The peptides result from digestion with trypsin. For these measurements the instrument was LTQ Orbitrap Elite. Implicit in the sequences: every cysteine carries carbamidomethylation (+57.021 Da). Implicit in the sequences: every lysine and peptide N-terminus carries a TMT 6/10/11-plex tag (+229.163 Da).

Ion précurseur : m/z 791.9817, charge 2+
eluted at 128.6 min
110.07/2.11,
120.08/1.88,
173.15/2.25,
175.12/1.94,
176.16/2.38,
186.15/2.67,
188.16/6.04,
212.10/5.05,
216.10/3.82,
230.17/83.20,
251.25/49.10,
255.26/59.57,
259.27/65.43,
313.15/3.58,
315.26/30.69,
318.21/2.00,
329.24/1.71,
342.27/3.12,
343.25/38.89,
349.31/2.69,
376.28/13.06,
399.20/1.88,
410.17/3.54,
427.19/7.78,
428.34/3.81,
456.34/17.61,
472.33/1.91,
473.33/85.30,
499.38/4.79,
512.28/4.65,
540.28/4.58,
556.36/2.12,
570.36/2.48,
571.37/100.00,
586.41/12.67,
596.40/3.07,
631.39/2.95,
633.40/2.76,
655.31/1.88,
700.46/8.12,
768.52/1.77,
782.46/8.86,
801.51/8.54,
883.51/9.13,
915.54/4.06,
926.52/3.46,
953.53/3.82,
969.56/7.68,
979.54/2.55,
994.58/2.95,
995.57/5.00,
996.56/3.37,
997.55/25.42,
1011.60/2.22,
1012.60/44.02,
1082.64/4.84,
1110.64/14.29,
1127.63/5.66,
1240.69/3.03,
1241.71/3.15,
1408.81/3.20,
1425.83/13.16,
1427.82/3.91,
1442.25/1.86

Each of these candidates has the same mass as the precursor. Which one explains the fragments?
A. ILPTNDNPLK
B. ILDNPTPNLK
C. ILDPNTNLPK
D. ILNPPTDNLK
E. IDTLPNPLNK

Candidate C.

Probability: 99%
Explained peaks: 571.37 = b3 | 473.33 = y2 | 230.17 = cleaved tag | 1012.60 = y7 | 343.25 = b1 | 315.26 = a1 | 997.55 = b7 | 456.34 = b2 | 1110.64 = b8 | 376.28 = y1 | 586.41 = y3 | 883.51 = b6 | 782.46 = b5 | 801.51 = y5 | 700.46 = y4 | 427.19 = PNTN internal | 969.56 = a7 | 1127.63 = y8 | 212.10 = PN internal | 995.57 = y7-17 | 1082.64 = a8 | 540.28 = PNTNL internal | 915.54 = y6 | 216.10 = NT internal | 428.34 = a2 | 313.15 = PNT internal | 994.58 = y7-18 | 979.54 = b7-18